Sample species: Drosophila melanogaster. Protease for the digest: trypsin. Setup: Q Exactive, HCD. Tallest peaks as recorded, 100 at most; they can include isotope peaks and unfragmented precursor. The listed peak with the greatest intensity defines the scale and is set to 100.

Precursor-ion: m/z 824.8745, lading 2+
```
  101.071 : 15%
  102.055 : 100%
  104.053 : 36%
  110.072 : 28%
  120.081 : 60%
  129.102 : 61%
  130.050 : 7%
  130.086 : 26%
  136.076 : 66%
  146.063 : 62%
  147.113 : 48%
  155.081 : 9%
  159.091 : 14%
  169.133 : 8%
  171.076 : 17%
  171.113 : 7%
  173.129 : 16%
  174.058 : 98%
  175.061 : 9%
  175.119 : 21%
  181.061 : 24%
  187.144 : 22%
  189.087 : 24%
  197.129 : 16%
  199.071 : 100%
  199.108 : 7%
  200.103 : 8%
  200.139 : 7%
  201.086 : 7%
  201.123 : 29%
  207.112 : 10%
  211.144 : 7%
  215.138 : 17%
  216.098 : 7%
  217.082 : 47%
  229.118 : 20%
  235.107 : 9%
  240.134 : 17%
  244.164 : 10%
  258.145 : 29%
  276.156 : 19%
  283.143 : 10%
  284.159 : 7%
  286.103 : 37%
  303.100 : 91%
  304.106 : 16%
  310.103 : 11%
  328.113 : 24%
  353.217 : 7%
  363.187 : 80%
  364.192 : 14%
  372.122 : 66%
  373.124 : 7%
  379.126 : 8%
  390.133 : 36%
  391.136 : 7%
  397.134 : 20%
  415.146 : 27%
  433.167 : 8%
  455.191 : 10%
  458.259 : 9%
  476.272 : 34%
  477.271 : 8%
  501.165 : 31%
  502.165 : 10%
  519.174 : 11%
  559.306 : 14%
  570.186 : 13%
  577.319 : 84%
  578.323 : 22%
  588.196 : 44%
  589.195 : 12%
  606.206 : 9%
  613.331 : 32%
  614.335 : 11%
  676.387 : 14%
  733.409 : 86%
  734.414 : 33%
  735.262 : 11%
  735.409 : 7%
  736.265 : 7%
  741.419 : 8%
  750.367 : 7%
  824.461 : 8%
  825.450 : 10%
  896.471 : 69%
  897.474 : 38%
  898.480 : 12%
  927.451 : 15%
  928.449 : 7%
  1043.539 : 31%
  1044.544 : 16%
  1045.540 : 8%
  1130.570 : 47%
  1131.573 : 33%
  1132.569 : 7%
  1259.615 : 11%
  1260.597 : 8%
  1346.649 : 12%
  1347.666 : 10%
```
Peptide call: [Acetyl]-MESESFYGVTLSEK (99%)
Cleavages seen: 13 of 13; Source protein: GEO09167p1 (Nph, Q9VAC4); Location: 1-14; Observed mass: 1647.734 Da; Residues the ladder does not order: none
Marked peaks:
102.06: immonium E
104.05: immonium M
120.08: immonium F
129.10: y1-H2O
130.09: y1-NH3
136.08: immonium Y
146.06: a1
147.11: y1
173.13: int VT-CO
174.06: b1
175.06: b1 isotope
187.14: int TL-CO
189.09: int ES-CO
197.13: int TL-H2O
199.07: int ES-H2O
201.12: int VT
207.11: int SF-CO
215.14: int TL
217.08: int ES
235.11: int SF
258.15: y2-H2O
276.16: y2
303.10: b2
304.11: b2 isotope
363.19: y3
364.19: y3 isotope
372.12: b3-H2O
373.12: b3-H2O isotope
390.13: b3
391.14: b3 isotope
455.19: int SFYG
458.26: y4-H2O
476.27: y4
477.27: y4 isotope
501.17: b4-H2O
502.17: b4-H2O isotope
519.17: b4
559.31: y5-H2O
577.32: y5
578.32: y5 isotope
588.20: b5-H2O
589.20: b5-H2O isotope
606.21: b5
676.39: y6
733.41: y7
734.41: y7 isotope
735.26: b6-H2O
736.27: b6-H2O isotope
896.47: y8
897.47: y8 isotope
898.48: y8 2nd isotope
1043.54: y9
1044.54: y9 isotope
1045.54: y9 2nd isotope
1130.57: y10
1131.57: y10 isotope
1132.57: y10 2nd isotope
1259.62: y11
1346.65: y12